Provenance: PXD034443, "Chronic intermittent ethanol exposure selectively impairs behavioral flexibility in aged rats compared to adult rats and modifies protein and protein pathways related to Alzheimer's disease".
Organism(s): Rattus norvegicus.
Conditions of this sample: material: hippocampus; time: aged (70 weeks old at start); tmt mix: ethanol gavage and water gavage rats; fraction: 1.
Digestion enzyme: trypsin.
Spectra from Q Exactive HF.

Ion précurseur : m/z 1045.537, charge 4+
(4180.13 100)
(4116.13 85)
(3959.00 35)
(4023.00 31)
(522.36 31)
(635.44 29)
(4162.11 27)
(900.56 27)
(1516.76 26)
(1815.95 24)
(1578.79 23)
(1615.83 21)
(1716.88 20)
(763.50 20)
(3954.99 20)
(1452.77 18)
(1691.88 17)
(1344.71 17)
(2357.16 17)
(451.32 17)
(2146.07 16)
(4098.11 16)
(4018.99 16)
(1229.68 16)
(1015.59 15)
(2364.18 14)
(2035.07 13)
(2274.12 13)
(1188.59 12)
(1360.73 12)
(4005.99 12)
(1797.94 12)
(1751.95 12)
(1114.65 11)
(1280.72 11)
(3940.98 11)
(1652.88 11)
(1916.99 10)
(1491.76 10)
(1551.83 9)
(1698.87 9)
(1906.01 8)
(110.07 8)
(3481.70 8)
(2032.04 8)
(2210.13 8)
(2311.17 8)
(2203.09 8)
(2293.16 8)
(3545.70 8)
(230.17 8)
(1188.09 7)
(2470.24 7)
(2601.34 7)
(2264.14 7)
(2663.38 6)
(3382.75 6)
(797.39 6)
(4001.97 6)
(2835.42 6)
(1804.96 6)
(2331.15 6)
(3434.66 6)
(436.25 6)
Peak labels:
y1 +K(tmtpro)	451.32
y2 +A	522.36
y3 +I	635.44
y4 +Q	763.50
y5 +H	900.56
y6 +D	1015.59
y7 +V	1114.65
y9 +MD	1360.73
y10 +M	1491.76
y11 +S	1578.79
y12 +L	1691.88
y13 +I	1804.96
y14 +T	1906.01
y19	2364.18
y22 +VTV	2663.38
y24 +GD	2835.42
y26 +K(tmtpro)D	3382.75
b1 +(tmtpro)-M	436.25
b4 +M(ox)VD	797.39
b5 +K(tmtpro)	1229.68
b6 +D	1344.71
b8 +GD	1516.76
b9 +V	1615.83
b10 +T	1716.88
b11 +V	1815.95
b12 +T	1916.99
b14 +ND	2146.07
b15 +G	2203.09
b16 +A	2274.12
b17^2+ +T	1188.09
b19 +IL	2601.34
b6-CH4SO	1280.72
b8-CH4SO	1452.77
b9-CH4SO	1551.83
b10-CH4SO	1652.88
b10-H2O	1698.87
b11-CH4SO	1751.95
b11-H2O	1797.94
b16-CH4SO	2210.13
b17-CH4SO	2311.17
b17-H2O	2357.16
b18-H2O	2470.24
imm(H)	110.07
b17^2+ iso1	1188.59
Potential peptides:
* (tmtpro)-MM(ox)VDK(tmtpro)DGDVTVTNDGATILSMMDVDHQIAK(tmtpro) (prob. 98%)
PTMs: a TMTpro tag on the N-terminus, oxidation on M2, a TMTpro tag on K5 and a TMTpro tag on K30; Chemical formula: C158[13C]21H299N39[15N]6O59S4; Theoretical neutral mass: 4178.1189 Da; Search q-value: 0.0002; From protein: T-complex protein 1 subunit epsilon (Cct5, Q68FQ0); Protein positions: 60-89; Species: Rattus norvegicus; Residues whose order the peaks leave open: M2-D4, G7-D8, N13-D14, M22-D23